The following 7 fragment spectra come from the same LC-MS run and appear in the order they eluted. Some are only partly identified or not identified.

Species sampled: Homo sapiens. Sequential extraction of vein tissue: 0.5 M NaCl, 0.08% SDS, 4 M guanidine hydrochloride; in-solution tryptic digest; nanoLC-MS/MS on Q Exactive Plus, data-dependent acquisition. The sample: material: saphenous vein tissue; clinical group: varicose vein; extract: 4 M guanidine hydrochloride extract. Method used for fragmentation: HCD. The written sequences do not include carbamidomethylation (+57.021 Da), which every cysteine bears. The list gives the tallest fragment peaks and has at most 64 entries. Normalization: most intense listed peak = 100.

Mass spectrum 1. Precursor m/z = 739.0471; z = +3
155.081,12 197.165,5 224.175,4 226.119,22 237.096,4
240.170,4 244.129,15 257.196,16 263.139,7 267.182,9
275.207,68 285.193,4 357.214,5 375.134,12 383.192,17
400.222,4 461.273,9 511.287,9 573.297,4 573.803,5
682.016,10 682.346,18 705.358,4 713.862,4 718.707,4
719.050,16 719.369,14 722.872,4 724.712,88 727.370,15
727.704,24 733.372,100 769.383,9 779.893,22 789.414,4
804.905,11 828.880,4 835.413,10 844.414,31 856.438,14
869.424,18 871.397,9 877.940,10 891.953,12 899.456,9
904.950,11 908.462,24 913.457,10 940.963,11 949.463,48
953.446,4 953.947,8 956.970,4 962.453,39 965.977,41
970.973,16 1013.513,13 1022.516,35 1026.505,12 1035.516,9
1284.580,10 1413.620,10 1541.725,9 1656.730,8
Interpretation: (+43.01)-KLDKENAIDRAEQAEADKK (confidence 0.50); alternatively (+43.01)-KLDKENALDRAEQAEADKK (confidence 0.50)
Ions assigned (top candidate):
244.13 → DK internal
257.20 → a2
267.18 → b2-H2O
275.21 → y2
285.19 → b2
357.21 → LDK internal
383.19 → b3-NH3
400.22 → b3
461.27 → y4
511.29 → b4-NH3
573.30 → y10^2+
573.80 → y10^2+ iso1
682.02 → y18^3+
682.35 → y18^3+ iso1
705.36 → b12-NH3^2+
713.86 → b12^2+
722.87 → y13^2+
733.37 → prec-NH3^3+
769.38 → b13-NH3^2+
779.89 → y14^2+
789.41 → y7
804.91 → b14-NH3^2+
835.41 → y15-H2O^2+
844.41 → y15^2+
869.42 → b15-NH3^2+
877.94 → b15^2+
899.46 → y16-H2O^2+
904.95 → b16-NH3^2+
908.46 → y16^2+
913.46 → b16^2+
956.97 → y17-H2O^2+
962.45 → b17-NH3^2+
965.98 → y17^2+
970.97 → b17^2+
1013.51 → y18-H2O^2+
1022.52 → y18^2+
1026.51 → b18-NH3^2+

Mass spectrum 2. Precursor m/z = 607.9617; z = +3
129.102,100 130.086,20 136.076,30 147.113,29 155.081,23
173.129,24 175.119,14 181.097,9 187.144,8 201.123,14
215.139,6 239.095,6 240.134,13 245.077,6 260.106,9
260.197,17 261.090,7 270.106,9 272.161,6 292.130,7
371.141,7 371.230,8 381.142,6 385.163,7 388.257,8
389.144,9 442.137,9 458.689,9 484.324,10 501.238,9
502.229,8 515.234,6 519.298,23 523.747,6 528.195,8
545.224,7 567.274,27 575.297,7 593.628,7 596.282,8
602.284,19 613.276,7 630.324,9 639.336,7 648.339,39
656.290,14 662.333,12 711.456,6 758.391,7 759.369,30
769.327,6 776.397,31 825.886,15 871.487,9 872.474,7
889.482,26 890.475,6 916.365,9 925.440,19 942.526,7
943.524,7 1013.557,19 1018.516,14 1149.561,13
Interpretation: (+43.01)-KDEEKMEIQEMQLK (confidence 0.50); alternatively (+43.01)-KDEEKMELQEMQLK (confidence 0.50)
Ions assigned (top candidate):
129.10 → y1-H2O
130.09 → y1-NH3
147.11 → y1
245.08 → DE internal
260.11 → MQ internal
260.20 → y2
261.09 → ME internal
270.11 → b2-NH3
371.23 → y3-NH3
388.26 → y3
458.69 → b7-NH3^2+
515.23 → b8-NH3^2+
519.30 → y4
523.75 → b8^2+
528.20 → b4-NH3
545.22 → b4
575.30 → y9^2+
602.28 → prec-NH3^3+
630.32 → y5-H2O
639.34 → y10^2+
648.34 → y5
656.29 → b5-NH3
758.39 → y6-H2O
759.37 → y6-NH3
776.40 → y6
825.89 → y13^2+
871.49 → y7-H2O
889.48 → y7
916.37 → b7-NH3
1018.52 → y8
1149.56 → y9

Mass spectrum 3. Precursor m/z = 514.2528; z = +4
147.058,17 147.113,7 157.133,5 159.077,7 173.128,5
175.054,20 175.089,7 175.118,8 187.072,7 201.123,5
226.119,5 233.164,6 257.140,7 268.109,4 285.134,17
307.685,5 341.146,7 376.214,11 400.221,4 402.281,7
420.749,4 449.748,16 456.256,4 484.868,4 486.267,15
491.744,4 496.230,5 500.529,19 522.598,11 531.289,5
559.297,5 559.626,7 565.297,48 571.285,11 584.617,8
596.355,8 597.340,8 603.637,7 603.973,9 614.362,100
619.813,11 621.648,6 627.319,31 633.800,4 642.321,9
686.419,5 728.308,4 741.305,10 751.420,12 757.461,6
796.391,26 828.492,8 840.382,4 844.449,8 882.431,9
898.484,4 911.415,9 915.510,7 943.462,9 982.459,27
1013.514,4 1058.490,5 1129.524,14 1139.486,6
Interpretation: (+43.01)-MADIRDAPQDFHPDRVK (confidence 0.99)
Ions assigned:
147.06 → a1
147.11 → y1
159.08 → AD-CO internal
175.05 → b1
187.07 → AD internal
226.12 → PQ internal
257.14 → FH-CO internal
285.13 → FH internal
307.69 → y5^2+
341.15 → PQD internal
376.21 → y6^2+
402.28 → y3
449.75 → y7^2+
456.26 → ADIR internal
565.30 → y14^3+
571.29 → y9^2+
596.36 → y5-H2O
597.34 → y5-NH3
603.64 → y15^3+
603.97 → y15^3+ iso1
614.36 → y5
619.81 → y10^2+
627.32 → y16^3+
728.31 → b6-NH3
751.42 → y6
898.48 → y7
1013.51 → y8
1139.49 → b10-NH3

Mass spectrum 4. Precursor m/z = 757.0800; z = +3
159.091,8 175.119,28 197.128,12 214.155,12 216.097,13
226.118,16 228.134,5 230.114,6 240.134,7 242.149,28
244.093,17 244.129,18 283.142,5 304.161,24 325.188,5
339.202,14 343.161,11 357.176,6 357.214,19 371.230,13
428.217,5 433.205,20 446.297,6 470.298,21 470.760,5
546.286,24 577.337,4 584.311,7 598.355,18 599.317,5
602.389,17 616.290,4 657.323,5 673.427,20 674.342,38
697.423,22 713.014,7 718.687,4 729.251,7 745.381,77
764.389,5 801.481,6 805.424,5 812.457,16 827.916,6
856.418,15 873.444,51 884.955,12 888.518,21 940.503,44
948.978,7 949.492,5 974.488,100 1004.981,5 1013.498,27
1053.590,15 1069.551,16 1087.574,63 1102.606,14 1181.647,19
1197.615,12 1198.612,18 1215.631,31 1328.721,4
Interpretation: DKIIGAVDQIQLTQAQLEER with an M+1 precursor (confidence 0.90)
Ions assigned:
175.12 → y1
214.16 → QI-CO internal
216.10 → DQ-CO internal
226.12 → b2-H2O
228.13 → GAV internal
230.11 → TQ internal
242.15 → QI internal
244.09 → DQ internal
244.13 → b2
304.16 → y2
339.20 → b3-H2O
343.16 → VDQ internal
357.18 → DQI internal
357.21 → b3
428.22 → y7-H2O^2+
433.21 → y3
470.30 → b4
470.76 → b9^2+
546.29 → y4
598.36 → b6
599.32 → y10-H2O^2+
657.32 → y5-NH3
674.34 → y5
697.42 → b7
745.38 → y6
812.46 → b8
856.42 → y7-NH3
873.44 → y7
940.50 → b9
974.49 → y8
1053.59 → b10
1069.55 → y9-H2O
1087.57 → y9
1181.65 → b11
1197.62 → y10-H2O
1198.61 → y10-NH3
1215.63 → y10
1328.72 → y11

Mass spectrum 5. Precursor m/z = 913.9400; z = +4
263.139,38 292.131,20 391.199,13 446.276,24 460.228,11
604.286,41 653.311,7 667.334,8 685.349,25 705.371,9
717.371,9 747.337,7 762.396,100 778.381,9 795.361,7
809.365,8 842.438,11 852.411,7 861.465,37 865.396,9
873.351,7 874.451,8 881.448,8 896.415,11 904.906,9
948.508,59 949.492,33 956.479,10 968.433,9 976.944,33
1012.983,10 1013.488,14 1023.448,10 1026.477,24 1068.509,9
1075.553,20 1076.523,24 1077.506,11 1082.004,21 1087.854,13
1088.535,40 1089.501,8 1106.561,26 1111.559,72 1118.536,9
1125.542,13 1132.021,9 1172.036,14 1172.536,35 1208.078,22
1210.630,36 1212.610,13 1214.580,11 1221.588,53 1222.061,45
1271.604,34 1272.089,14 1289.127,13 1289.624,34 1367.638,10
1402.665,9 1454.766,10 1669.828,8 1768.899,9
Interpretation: VYQPQ(+0.98)PHPQPPPYGHCVTDSGVVYSVGMQWLK (confidence 0.45); alternatively VYQPQPHPQ(+0.98)PPPYGHCVTDSGVVYSVGMQWLK (confidence 0.40)
Ions assigned (top candidate):
263.14 → b2
292.13 → YQ internal
391.20 → b3
446.28 → y3
460.23 → PHPQ internal
705.37 → y5
762.40 → y6
861.47 → y7
948.51 → y8
1076.52 → b9
1111.56 → y9
1172.54 → b21^2+
1210.63 → y10
1222.06 → b22^2+
1271.60 → b23^2+
1289.13 → y23^2+
1289.62 → y23^2+ iso1
1669.83 → y15
1768.90 → y16

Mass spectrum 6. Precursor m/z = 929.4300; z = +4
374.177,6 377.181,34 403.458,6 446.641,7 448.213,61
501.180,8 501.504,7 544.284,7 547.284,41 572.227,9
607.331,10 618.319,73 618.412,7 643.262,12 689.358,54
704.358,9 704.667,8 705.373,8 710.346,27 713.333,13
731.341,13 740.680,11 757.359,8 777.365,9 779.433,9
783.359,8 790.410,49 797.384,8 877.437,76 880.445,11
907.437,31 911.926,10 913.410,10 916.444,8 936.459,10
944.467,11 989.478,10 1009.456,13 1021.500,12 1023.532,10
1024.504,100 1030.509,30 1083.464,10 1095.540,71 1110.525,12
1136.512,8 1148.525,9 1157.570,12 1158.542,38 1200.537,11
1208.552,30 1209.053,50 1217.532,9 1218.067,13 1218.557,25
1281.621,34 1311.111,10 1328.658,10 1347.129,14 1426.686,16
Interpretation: EASEKWPNLIHEPLDQGNCAGSWAFSTAAVASDR (confidence 0.90)
Ions assigned:
377.18 → y3
448.21 → y4
547.28 → y5
618.32 → y6
689.36 → y7
713.33 → y14^2+
731.34 → b6
790.41 → y8
877.44 → y9
880.45 → b15^2+
944.47 → b16^2+
1009.46 → b27^3+
1021.50 → b18-NH3^2+
1024.50 → y10
1095.54 → y11
1136.51 → b20-H2O^2+
1208.55 → b22-H2O^2+
1209.05 → b22-NH3^2+
1281.62 → y12

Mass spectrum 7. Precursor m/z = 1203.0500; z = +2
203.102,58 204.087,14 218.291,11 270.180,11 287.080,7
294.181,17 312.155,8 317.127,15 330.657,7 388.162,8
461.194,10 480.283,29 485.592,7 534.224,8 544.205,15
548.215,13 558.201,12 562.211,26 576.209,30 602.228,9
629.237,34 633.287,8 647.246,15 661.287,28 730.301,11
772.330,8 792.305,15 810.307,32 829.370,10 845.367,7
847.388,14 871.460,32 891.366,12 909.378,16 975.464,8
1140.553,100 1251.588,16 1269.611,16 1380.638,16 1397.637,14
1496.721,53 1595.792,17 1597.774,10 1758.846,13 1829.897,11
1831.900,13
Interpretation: DGSCGVAYVVQEPGDYEVSVKF (confidence 0.90)
Ions assigned:
294.18 → y2
317.13 → CGV internal
388.16 → CGVA internal
480.28 → y4
548.22 → a6
558.20 → b6-H2O
562.21 → PGDYE internal
576.21 → b6
629.24 → b7-H2O
647.25 → b7
661.29 → PGDYEV internal
792.31 → b8-H2O
810.31 → b8
871.46 → y7
891.37 → b9-H2O
909.38 → b9
1140.55 → y10
1251.59 → y11-H2O
1269.61 → y11
1380.64 → y12-NH3
1397.64 → y12
1496.72 → y13
1595.79 → y14
1758.85 → y15
1829.90 → y16